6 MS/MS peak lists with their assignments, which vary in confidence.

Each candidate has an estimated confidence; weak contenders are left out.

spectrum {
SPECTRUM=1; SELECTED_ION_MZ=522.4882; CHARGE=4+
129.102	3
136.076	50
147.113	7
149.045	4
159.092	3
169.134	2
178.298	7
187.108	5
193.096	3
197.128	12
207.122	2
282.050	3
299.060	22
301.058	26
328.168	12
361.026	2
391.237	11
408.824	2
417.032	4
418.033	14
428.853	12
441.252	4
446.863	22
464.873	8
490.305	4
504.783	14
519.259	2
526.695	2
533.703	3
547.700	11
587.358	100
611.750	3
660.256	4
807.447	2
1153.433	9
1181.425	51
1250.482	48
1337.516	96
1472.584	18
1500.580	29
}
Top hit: DVDDGLQAAEEVGYPVMIK, carrying a calcium ion in place of two protons (+37.947 Da) at an undetermined site (40%)
Fragment matches:
- 147.113: y1
- 391.237: y3
- 490.305: y4
- 587.358: y5
- 807.447: y7
- 1181.425: b11
- 1337.516: b13
- 1500.580: b14
- 129.102: y1-18
- 1153.433: a11
- 1472.584: a14
- 169.134: int. PV-28
- 197.128: int. PV
- 328.168: int. PVM
- 441.252: int. PVMI
- 136.076: Y immonium

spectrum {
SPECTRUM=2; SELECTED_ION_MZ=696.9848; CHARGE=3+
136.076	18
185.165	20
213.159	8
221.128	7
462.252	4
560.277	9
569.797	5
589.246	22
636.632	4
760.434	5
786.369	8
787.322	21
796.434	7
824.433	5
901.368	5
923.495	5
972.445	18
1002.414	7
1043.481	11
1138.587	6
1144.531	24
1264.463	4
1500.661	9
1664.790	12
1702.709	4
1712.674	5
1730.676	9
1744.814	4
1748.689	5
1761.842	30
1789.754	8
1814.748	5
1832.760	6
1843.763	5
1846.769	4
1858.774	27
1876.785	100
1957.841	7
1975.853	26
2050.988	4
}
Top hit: IVSSSDVGHDEYSTQSLVK with a calcium ion in place of two protons (+37.947 Da) (unlocalised) (30%)
Fragment matches:
- 1500.661: y13
- 1702.709: y15
- 1789.754: y16
- 1876.785: y17
- 1975.853: y18
- 213.159: b2
- 1730.676: b16
- 1843.763: b17
- 1858.774: y17-18
- 1957.841: y18-18
- 1712.674: b16-18
- 185.165: a2
- 136.076: Y immonium

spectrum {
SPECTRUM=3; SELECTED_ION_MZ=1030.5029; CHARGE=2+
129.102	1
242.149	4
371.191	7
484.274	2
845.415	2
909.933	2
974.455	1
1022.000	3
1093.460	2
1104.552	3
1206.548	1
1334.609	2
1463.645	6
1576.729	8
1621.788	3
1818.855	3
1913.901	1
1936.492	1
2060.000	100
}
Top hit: IQEIIEQLDVTTSEYEK and a sodium ion in place of a proton (+21.982 Da), position not fixed by the fragments (90%)
Fragment matches:
- 1093.460: y9
- 1206.548: y10
- 1334.609: y11
- 1463.645: y12
- 1576.729: y13
- 845.415: y14^2
- 1818.855: y15
- 909.933: y15^2
- 242.149: b2
- 371.191: b3
- 484.274: b4
- 1104.552: b9
- 1621.788: b14
- 1913.901: b16
- 129.102: y1-18
- 1022.000: p-17^2
- 2060.000: p

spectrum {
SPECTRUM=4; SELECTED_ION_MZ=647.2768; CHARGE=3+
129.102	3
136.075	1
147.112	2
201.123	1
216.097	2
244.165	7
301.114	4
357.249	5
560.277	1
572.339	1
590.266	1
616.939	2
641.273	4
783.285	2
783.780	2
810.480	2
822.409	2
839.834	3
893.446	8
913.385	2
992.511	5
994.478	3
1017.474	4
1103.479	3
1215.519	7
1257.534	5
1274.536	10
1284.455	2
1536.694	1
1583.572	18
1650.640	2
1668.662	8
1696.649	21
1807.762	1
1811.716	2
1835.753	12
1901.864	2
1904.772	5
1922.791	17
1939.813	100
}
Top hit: NEC[Carbamidomethyl]FLSHKDDSPDLPK, carrying a calcium ion in place of two protons (+37.947 Da) at an undetermined site (40%)
Fragment matches:
- 147.112: y1
- 244.165: y2
- 357.249: y3
- 1536.694: y13
- 913.385: y15^2
- 1284.455: b10
- 1583.572: b13
- 1696.649: b14
- 129.102: y1-18
- 1807.762: y15-18
- 783.285: b13-18^2
- 783.780: b13-17^2
- 839.834: b14-18^2
- 216.097: a2
- 1668.662: a14
- 641.273: p-18^3
- 1939.813: p

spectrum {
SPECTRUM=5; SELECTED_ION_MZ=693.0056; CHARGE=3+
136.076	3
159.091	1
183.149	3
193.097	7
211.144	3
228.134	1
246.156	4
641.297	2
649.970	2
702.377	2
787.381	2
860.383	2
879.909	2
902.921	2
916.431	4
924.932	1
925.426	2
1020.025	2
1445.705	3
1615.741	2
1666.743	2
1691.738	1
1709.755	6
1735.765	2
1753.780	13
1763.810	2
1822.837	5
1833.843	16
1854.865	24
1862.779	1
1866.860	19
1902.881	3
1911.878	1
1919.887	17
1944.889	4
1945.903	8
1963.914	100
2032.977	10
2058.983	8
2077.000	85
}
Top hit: IPLSQEEITLQGHAFEAR, carrying a calcium ion in place of two protons (+37.947 Da) at an undetermined site (40%)
Fragment matches:
- 246.156: y2
- 787.381: y7
- 1666.743: y14
- 1753.780: y15
- 1866.860: y16
- 1963.914: y17
- 211.144: b2
- 916.431: b16^2
- 1902.881: b17
- 1735.765: y15-18
- 924.932: y16-18^2
- 925.426: y16-17^2
- 1945.903: y17-18
- 183.149: a2
- 2077.000: p

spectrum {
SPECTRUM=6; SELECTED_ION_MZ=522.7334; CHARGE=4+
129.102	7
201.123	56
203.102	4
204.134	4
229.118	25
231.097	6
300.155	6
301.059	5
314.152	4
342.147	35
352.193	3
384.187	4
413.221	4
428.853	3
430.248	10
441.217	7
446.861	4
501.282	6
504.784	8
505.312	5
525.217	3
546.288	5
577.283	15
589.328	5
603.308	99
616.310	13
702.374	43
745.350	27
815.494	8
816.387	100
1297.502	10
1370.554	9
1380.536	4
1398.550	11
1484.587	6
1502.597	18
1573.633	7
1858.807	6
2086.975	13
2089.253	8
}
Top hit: TQTAIASEDMPNTLTEAEK, carrying a calcium ion in place of two protons (+37.947 Da) at an undetermined site (40%)
Fragment matches:
- 577.283: y5
- 1502.597: y13
- 1573.633: y14
- 1858.807: y17
- 1297.502: b12
- 1398.550: b13
- 129.102: y1-18
- 1484.587: y13-18
- 384.187: b4-18
- 1380.536: b13-18
- 1370.554: a13

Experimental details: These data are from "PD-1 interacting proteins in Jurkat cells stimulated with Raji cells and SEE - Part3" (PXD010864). Material from Homo sapiens was analysed. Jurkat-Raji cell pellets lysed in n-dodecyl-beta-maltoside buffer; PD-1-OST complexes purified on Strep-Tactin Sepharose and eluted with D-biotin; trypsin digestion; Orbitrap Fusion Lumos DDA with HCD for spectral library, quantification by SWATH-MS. Enzyme: trypsin. Acquisition was done on Orbitrap Fusion Lumos. Note that fragments of known charge are reported as if singly charged.